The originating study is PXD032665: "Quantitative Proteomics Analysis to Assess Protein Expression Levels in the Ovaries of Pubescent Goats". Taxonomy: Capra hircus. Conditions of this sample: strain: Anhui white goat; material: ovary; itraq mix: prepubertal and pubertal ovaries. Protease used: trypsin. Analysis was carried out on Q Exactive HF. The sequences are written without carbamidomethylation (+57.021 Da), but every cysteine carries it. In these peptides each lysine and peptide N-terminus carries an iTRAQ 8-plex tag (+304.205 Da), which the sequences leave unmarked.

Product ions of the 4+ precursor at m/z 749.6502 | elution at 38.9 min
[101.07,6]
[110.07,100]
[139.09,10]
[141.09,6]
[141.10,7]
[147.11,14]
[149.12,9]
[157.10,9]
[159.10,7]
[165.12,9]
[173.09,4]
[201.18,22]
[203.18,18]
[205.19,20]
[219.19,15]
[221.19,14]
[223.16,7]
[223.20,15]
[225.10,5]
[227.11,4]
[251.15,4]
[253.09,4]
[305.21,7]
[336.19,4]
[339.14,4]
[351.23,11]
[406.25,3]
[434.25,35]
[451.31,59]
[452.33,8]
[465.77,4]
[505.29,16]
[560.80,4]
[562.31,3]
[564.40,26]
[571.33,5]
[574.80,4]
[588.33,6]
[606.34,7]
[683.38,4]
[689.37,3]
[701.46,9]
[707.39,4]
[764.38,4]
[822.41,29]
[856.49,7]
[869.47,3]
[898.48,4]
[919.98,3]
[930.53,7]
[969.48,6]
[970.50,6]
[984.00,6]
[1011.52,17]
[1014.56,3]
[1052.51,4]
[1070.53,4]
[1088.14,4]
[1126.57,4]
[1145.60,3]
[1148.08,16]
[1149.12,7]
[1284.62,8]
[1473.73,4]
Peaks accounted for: {"110.07": "Imm-H", "451.31": "y1", "434.25": "b1", "822.41": "b5", "564.40": "y2", "505.29": "b2", "1148.08": "b19(2+)", "351.23": "y3(2+)", "157.10": "internal VG", "701.46": "y3", "1284.62": "b9", "223.16": "internal HI-CO", "930.53": "y6", "606.34": "b3", "856.49": "y13(2+)", "101.07": "Imm-Q", "969.48": "b6", "984.00": "b15(2+)", "588.33": "b3-H2O", "571.33": "y13(3+)", "225.10": "internal DH-CO", "253.09": "internal DH", "251.15": "internal HI", "173.09": "internal AT", "764.38": "b11(2+)", "1070.53": "b7", "707.39": "b4", "1052.51": "b7-H2O", "465.77": "y6(2+)", "919.98": "b14(2+)", "689.37": "b4-H2O"}
Sequence: EATTDFTVDSRPLTQVGGDHIK
Chance of being right: 99%
Mods: only the fixed ones
Formula: C116[13C]14H211N35[15N]2O43
Intensity explained: 61%
Bond coverage: 15 of 21
Observed mass: 2994.572 Da